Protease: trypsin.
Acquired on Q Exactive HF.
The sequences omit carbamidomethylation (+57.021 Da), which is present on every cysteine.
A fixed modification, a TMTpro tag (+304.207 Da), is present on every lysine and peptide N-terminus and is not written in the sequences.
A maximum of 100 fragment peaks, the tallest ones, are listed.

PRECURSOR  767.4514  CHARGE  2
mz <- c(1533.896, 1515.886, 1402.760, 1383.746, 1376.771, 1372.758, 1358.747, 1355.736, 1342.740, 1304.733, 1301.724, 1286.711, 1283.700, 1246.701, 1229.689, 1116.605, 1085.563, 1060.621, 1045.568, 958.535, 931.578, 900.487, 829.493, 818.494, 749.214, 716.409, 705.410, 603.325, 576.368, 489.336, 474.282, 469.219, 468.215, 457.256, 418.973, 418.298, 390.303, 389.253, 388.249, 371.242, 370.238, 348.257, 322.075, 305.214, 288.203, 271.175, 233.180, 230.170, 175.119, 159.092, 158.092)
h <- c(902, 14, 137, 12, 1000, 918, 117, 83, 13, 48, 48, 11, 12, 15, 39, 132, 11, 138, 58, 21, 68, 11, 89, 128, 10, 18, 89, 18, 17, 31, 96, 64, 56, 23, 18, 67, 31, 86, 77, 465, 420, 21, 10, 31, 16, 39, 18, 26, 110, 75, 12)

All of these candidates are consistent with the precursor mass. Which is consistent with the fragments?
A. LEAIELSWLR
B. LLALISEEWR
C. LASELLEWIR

The answer is C.

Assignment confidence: firm, 99%
Fragment matches: 158.092 y1-NH3, 159.092 immonium W, 175.119 y1, 271.175 y2-NH3, 288.203 y2, 305.214 whole tag, 390.303 a1, 418.298 b1, 457.256 y3-NH3, 474.282 y3, 489.336 b2, 576.368 b3, 603.325 y4, 705.410 b4, 716.409 y5, 818.494 b5, 829.493 y6, 931.578 b6, 958.535 y7, 1045.568 y8, 1060.621 b7, 1116.605 y9, 1246.701 b8, 1533.896 precursor